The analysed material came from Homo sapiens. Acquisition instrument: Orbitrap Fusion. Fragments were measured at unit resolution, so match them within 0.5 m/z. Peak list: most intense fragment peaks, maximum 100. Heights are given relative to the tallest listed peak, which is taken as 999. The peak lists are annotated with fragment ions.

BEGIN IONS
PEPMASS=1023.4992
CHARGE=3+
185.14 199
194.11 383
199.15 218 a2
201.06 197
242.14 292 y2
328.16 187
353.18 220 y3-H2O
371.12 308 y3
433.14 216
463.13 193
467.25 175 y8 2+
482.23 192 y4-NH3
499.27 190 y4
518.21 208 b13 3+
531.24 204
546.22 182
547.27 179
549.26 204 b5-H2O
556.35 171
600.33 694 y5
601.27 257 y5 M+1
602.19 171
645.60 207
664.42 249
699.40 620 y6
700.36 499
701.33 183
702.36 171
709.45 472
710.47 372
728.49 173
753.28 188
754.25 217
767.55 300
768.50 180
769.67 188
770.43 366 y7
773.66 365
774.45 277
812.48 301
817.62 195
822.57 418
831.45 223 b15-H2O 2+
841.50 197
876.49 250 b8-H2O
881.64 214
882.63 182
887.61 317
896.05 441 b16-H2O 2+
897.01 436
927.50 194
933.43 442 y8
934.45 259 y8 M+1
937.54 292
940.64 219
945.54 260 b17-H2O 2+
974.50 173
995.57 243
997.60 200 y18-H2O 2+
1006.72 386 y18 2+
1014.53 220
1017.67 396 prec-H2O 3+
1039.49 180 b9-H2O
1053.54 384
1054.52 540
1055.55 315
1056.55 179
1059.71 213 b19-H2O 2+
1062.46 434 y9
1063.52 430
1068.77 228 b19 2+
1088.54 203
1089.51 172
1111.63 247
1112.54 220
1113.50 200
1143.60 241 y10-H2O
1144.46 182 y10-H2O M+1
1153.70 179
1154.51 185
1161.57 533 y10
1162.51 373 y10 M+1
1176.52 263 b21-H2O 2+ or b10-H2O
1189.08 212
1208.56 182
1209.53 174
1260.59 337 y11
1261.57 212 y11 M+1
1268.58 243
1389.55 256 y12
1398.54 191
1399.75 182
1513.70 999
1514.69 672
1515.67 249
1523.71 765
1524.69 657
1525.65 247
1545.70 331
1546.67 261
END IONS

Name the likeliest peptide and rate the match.
- EPGK[+8.0142]FDLVYHNENGAEVVEYAVTQESK[+8.0142] | 99%

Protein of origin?
Coilin (COIL, P38432), residues 523 to 549.

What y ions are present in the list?
y2, y3, y4, y5, y6, y7, y8, y9, y10, y11, y12 and y18.